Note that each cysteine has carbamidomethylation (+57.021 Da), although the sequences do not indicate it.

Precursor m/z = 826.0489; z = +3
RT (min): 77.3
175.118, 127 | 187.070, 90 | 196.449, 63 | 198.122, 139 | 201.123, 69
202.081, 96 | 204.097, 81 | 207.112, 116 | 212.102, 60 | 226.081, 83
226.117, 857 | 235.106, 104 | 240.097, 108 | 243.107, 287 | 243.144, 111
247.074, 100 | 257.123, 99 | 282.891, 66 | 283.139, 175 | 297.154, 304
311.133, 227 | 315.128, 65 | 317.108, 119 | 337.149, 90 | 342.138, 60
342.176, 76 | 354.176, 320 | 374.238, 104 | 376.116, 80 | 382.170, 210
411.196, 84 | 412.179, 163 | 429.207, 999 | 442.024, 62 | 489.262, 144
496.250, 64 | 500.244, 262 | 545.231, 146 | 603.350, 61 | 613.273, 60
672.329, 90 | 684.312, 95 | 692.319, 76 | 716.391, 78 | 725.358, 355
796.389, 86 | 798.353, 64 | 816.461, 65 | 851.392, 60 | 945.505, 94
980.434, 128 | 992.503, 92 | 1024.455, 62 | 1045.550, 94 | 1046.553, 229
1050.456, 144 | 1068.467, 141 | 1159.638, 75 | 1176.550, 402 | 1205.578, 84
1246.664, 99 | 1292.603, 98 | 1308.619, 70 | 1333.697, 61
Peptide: QQAAYYGTANPQQMGAAPQAPQGQ [90%]
Formula: C105H158N32O36S
Monoisotopic mass: 2475.1237 Da
Explained intensity: 44%
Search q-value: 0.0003
Taxon: Sparus aurata
Measured neutral mass: 2475.125 Da
Order not fixed by the main ion series: A3-N10, P11-A16, P18-Q19, P21-Q22, G23-Q24
What each peak is:
175.118, 127 (unassigned) | 187.070, 90 (y2-17) | 196.449, 63 (unassigned) | 198.122, 139 (unassigned) | 201.123, 69 (unassigned)
202.081, 96 (unassigned) | 204.097, 81 (y2) | 207.112, 116 (unassigned) | 212.102, 60 (unassigned) | 226.081, 83 (unassigned)
226.117, 857 (unassigned) | 235.106, 104 (unassigned) | 240.097, 108 (b2-17) | 243.107, 287 (unassigned) | 243.144, 111 (unassigned)
247.074, 100 (unassigned) | 257.123, 99 (b2) | 282.891, 66 (unassigned) | 283.139, 175 (internal ANP) | 297.154, 304 (internal APQ)
311.133, 227 (b3-17) | 315.128, 65 (y3-17) | 317.108, 119 (unassigned) | 337.149, 90 (unassigned) | 342.138, 60 (unassigned)
342.176, 76 (unassigned) | 354.176, 320 (internal PQQ) | 374.238, 104 (unassigned) | 376.116, 80 (unassigned) | 382.170, 210 (b4-17)
411.196, 84 (y4-18) | 412.179, 163 (y4-17) | 429.207, 999 (y4) | 442.024, 62 (unassigned) | 489.262, 144 (unassigned)
496.250, 64 (unassigned) | 500.244, 262 (y5) | 545.231, 146 (b5-17) | 603.350, 61 (unassigned) | 613.273, 60 (internal PQQMGA)
672.329, 90 (unassigned) | 684.312, 95 (unassigned) | 692.319, 76 (unassigned) | 716.391, 78 (unassigned) | 725.358, 355 (y7)
796.389, 86 (y8) | 798.353, 64 (unassigned) | 816.461, 65 (unassigned) | 851.392, 60 (unassigned) | 945.505, 94 (unassigned)
980.434, 128 (unassigned) | 992.503, 92 (unassigned) | 1024.455, 62 (unassigned) | 1045.550, 94 (unassigned) | 1046.553, 229 (unassigned)
1050.456, 144 (b10-18) | 1068.467, 141 (b10) | 1159.638, 75 (unassigned) | 1176.550, 402 (unassigned) | 1205.578, 84 (unassigned)
1246.664, 99 (unassigned) | 1292.603, 98 (unassigned) | 1308.619, 70 (unassigned) | 1333.697, 61 (unassigned)

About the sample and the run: The sample originates from Sparus aurata. Sample details: material: skin mucus; treatment: hypoxia. Peptides were generated by digestion with trypsin. Analysis was carried out on Q Exactive.